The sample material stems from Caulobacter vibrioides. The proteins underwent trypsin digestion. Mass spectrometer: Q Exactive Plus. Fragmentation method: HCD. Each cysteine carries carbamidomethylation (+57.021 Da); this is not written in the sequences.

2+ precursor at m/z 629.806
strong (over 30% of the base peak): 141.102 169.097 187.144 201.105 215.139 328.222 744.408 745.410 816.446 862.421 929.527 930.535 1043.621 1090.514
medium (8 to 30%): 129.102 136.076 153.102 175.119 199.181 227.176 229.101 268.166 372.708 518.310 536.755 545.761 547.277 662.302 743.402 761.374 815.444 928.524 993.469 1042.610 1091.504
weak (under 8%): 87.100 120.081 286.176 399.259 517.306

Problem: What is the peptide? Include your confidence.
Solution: PAPMTVDWWR - very strong, 99%

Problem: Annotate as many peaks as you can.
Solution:
mz,ion
141.10,a2
169.10,b2
175.12,y1
536.76,y8-H2O 2+
545.76,y8 2+
547.28,y3
662.30,y4
761.37,y5
862.42,y6
993.47,y7
1090.51,y8

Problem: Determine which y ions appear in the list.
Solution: y1, y3, y4, y5, y6, y7 and y8.